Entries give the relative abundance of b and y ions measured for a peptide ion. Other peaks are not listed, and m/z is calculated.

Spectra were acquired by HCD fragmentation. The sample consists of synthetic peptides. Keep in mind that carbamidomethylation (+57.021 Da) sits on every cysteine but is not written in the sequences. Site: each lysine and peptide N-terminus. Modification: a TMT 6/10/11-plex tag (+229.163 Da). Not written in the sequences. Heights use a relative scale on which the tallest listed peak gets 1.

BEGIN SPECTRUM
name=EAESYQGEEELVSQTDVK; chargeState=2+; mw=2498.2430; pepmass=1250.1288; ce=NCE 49
m/z  相対強度  帰属
359.2128  1.00  b1
376.2757  0.36  y1
430.2499  0.52  b2
475.3441  0.28  y2
559.2925  0.75  b3
590.3711  0.04  y3
646.3245  0.50  b4
691.4188  0.04  y4
809.3879  0.16  b5
906.5094  0.02  y6
937.4465  0.13  b6
994.4679  0.08  b7
1123.5105  0.06  b8
1252.5531  0.04  b9
END SPECTRUM

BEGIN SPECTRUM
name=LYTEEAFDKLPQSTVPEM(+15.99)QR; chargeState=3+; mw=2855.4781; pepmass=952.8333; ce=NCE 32
m/z  相対強度  帰属
175.1190  0.14  y1
343.2543  0.23  b1
450.2129  0.05  y3
506.3176  0.14  b2
607.3653  0.05  b3
676.3083  0.18  y5
736.4079  0.09  b4
778.4241  0.55  b9++
829.9585  0.32  y12++
834.9661  1.00  b10++
865.4504  0.14  b5
936.4876  0.09  b6
963.4564  0.05  y8
991.0378  0.09  b13++
996.5247  0.09  y15++
1041.5616  0.18  b14++
1091.0958  0.23  b15++
1125.5673  0.14  y17++
1176.0912  0.05  y18++
1188.5677  0.32  y10
1198.5829  0.36  b8
1204.1436  0.09  b17++
1257.6228  0.09  y19++
1341.6904  0.05  b19++
END SPECTRUM

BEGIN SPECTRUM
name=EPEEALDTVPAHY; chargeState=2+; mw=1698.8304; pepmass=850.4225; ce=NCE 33
m/z  相対強度  帰属
319.1401  0.82  y2
359.2128  0.37  b1
390.1772  0.09  y3
456.2656  0.02  b2
487.2299  1.00  y4
558.2720  0.02  y10++
585.3082  0.07  b3
586.2984  0.04  y5
687.3461  0.05  y6
714.3508  0.15  b4
759.8855  0.13  b12++
785.3879  0.29  b5
802.3730  0.01  y7
898.4719  0.14  b6
1013.4989  0.40  b7
1114.5465  0.39  b8
1115.5367  0.13  y10
1213.6150  0.49  b9
1310.6677  0.03  b10
1341.6321  0.05  y12
1381.7048  0.16  b11
END SPECTRUM

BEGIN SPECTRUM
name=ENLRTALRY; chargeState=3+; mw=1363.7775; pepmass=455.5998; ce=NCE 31
m/z  相対強度  帰属
182.0812  0.16  y1
261.6554  0.01  y4++
312.1792  0.02  y5++
338.1823  0.06  y2
359.2128  0.25  b1
371.7241  0.34  b4++
390.2298  0.05  y6++
446.7718  0.11  y7++
451.2664  0.26  y3
457.7665  0.55  b6++
473.2557  1.00  b2
503.7932  0.30  y8++
514.3085  0.64  b7++
522.3035  0.59  y4
586.3398  0.36  b3
623.3511  0.84  y5
END SPECTRUM

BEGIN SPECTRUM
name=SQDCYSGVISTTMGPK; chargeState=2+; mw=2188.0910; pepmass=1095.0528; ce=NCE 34
m/z  相対強度  帰属
317.2022  0.16  b1
376.2757  0.31  y1
473.3285  0.57  y2
530.3500  1.00  y3
560.2878  0.93  b3
661.3904  0.30  y4
720.3184  0.24  b4
762.4381  0.18  y5
863.4858  0.23  y6
950.5178  0.63  y7
970.4138  0.23  b6
1027.4352  0.32  b7
1063.6019  0.39  y8
1126.5037  0.47  b8
1219.6918  0.24  y10
1239.5876  0.45  b9
1629.8177  0.19  y13
END SPECTRUM

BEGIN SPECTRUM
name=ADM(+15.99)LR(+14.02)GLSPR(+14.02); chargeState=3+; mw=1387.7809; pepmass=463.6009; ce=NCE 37
m/z  相対強度  帰属
189.1346  0.27  y1
286.1874  0.13  y2
301.2073  0.10  b1
357.2245  0.04  y6++
373.2194  0.24  y3
413.7665  0.23  y7++
416.2343  1.00  b2
452.2496  0.02  b6++
486.3035  0.16  y4
487.2842  0.09  y8++
508.7917  0.02  b7++
543.3250  0.86  y5
544.7977  0.02  y9++
552.3077  0.13  b8++
563.2697  0.15  b3
676.3537  0.03  b4
END SPECTRUM

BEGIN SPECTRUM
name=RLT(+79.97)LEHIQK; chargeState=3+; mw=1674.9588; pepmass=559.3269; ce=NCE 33
m/z  相対強度  帰属
193.6393  0.03  b1++
252.6708  0.02  y2++
309.2128  0.11  y3++
340.6883  0.09  b3++
376.2757  0.49  y1
377.7423  0.35  y4++
386.2713  0.06  b1
397.2304  0.02  b4++
442.2636  0.04  y5++
461.7517  0.41  b5++
498.8056  0.14  y6++
504.3343  1.00  y2
530.2811  0.51  b6++
586.8232  0.16  b7++
617.4184  0.56  y3
754.4773  0.35  y4
883.5199  0.04  y5
922.4960  0.05  b5
996.6039  0.03  y6
END SPECTRUM

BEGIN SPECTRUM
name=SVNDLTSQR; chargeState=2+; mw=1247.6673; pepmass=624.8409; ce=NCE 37
m/z  相対強度  帰属
175.1190  0.36  y1
303.1775  0.05  y2
317.2022  0.19  b1
390.2096  0.05  y3
416.2707  0.10  b2
491.2572  0.06  y4
530.3136  0.10  b3
604.3413  0.75  y5
645.3405  1.00  b4
719.3682  0.06  y6
758.4246  0.28  b5
833.4112  0.13  y7
859.4723  0.21  b6
932.4796  0.13  y8
946.5043  0.09  b7
END SPECTRUM